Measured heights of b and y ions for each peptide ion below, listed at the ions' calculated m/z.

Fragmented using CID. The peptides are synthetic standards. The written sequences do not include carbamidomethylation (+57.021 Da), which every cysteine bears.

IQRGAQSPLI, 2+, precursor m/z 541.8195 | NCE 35
242.150 30 b2
245.186 40 y2
342.239 360 y3
371.204 50 b7^2+
398.251 80 b3
419.730 190 b8^2+
421.248 10 y8^2+
429.271 380 y4
455.272 50 b4
476.272 999 b9^2+
485.277 410 y9^2+
526.310 100 b5
557.329 30 y5
654.368 450 b6
685.388 40 y7
741.400 719 b7
838.453 40 b8
841.489 100 y8
951.537 90 b9
969.548 20 y9

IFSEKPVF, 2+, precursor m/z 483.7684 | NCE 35
166.086 60 y1
261.160 350 b2
348.192 30 b3
353.692 10 y6^2+
362.207 20 y3
401.229 20 b7^2+
427.226 30 y7^2+
490.302 20 y4
605.329 10 b5
619.345 40 y5
706.377 999 y6
801.451 140 b7
853.445 60 y7

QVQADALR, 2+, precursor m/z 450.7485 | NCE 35
175.119 220 y1
228.134 140 b2
288.203 330 y2
337.185 430 y6^2+
356.193 40 b3
359.240 609 y3
386.719 20 y7^2+
427.230 30 b4
474.267 759 y4
542.257 40 b5
545.304 999 y5
673.363 529 y6
726.378 30 b7
772.431 10 y7

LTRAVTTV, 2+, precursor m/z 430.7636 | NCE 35
215.139 130 b2
219.134 509 y2
320.182 420 y3
321.700 80 b6^2+
371.240 210 b3
372.224 599 b7^2+
374.222 10 y7^2+
419.250 30 y4
442.277 40 b4
490.287 40 y5
541.346 999 b5
642.393 839 b6
646.388 150 y6
743.441 899 b7
747.436 60 y7

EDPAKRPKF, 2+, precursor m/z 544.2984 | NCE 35
391.234 30 y3
413.167 20 b4
422.264 999 y7^2+
461.759 120 b8^2+
479.777 90 y8^2+
675.430 30 y5
697.363 10 b6
746.467 20 y6
843.520 20 y7

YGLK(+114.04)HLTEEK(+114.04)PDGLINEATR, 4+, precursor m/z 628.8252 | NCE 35
221.092 10 b2
276.167 50 y2
288.661 10 b4^2+
295.648 50 y5^2+
334.176 20 b3
347.204 220 y3
352.190 80 y6^2+
357.190 40 b5^2+
408.732 10 y7^2+
413.732 80 b6^2+
437.243 30 y8^2+
443.237 10 y11^3+
464.256 120 b7^2+
476.246 270 y4
486.251 30 y12^3+
508.932 60 b11^3+
528.777 100 b8^2+
543.283 180 y10^2+
547.274 240 b12^3+
562.948 30 y14^3+
566.281 50 b13^3+
576.314 60 b4
590.289 999 y5
593.299 140 b9^2+
600.643 240 y15^3+
603.976 400 b14^3+
641.671 120 b15^3+
646.329 10 y16^3+
664.352 80 y11^2+
679.685 70 b16^3+
703.373 330 y6
713.373 100 b5
714.367 260 b10^2+
722.699 130 b17^3+
727.042 70 y17^3+
728.873 30 y12^2+
762.894 30 b11^2+
764.736 80 y18^3+
780.061 30 b19^3+
783.743 120 y19^3+
793.394 50 y13^2+
816.457 30 y7
820.407 70 b12^2+
826.457 40 b6
843.918 80 y14^2+
848.918 120 b13^2+
873.479 120 y8
900.460 10 y15^2+
905.460 390 b14^2+
927.505 30 b7
962.002 180 b15^2+
968.990 10 y16^2+
988.506 10 y9
1019.024 20 b16^2+
1056.547 10 b8
1085.559 50 y10
1185.590 20 b9

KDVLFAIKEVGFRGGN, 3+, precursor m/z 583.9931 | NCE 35
244.129 20 b2
304.151 10 y6^2+
343.198 20 b3
353.685 10 y7^2+
403.205 30 y4
418.206 20 y8^2+
456.282 50 b4
458.287 10 b8^2+
482.254 130 y9^2+
522.808 110 b9^2+
538.796 50 y10^2+
550.273 100 y5
572.342 190 b10^2+
574.315 20 y11^2+
600.853 10 b11^2+
603.350 50 b5
607.295 320 y6
647.849 110 y12^2+
674.387 90 b6
704.391 190 y13^2+
706.363 240 y7
752.438 50 b13^2+
753.925 190 y14^2+
780.948 20 b14^2+
787.471 190 b7
809.459 70 b15^2+
811.438 999 y15^2+
835.406 240 y8
915.566 40 b8
963.501 50 y9